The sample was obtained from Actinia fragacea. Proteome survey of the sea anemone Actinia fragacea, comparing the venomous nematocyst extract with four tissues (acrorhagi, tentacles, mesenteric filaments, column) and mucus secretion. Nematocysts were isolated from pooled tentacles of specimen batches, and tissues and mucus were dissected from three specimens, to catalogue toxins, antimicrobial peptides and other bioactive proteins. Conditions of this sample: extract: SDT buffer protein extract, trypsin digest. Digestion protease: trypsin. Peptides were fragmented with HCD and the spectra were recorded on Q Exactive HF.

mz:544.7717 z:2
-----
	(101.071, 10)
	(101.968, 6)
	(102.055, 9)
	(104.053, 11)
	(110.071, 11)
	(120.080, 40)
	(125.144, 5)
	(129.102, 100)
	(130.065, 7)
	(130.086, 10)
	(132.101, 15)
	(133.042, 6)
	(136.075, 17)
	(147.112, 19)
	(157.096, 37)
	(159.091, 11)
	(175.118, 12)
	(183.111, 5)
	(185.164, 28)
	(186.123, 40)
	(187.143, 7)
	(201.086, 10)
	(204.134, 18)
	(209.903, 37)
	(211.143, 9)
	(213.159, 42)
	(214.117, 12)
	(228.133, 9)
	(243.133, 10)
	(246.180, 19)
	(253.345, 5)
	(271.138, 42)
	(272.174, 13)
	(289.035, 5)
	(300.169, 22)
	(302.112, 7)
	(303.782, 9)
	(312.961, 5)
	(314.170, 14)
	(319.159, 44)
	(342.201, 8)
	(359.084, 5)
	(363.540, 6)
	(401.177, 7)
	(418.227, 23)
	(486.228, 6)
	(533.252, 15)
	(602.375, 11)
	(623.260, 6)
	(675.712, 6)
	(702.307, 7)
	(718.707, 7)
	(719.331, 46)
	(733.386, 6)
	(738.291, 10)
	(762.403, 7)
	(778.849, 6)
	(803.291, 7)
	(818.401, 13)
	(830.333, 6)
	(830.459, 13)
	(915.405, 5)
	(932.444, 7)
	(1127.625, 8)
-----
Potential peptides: {"GVNVWDVN(deam)GK": "almost certain, 99%"}
Theoretical neutral mass: 1087.5298 Da; Error: -0.9 ppm; Cleavages seen: 8 of 9; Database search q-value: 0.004; Source protein: Ornithine aminotransferase (LOC116303457, A0A6P8IRH7); Residues: 60-69; Precursor neutral mass: 1087.529 Da
Peaks accounted for: 147.112 y1, 204.134 y2, 319.159 y3, 418.227 y4, 533.252 y5, 719.331 y6, 818.401 y7, 932.444 y8, 157.096 b2, 271.138 b3, 130.086 y1-NH3, 186.123 y2-H2O, 702.307 y6-NH3, 129.102 a2, 214.117 VN internal, 302.112 WD internal, 401.177 VWD internal, 159.091 Imm-W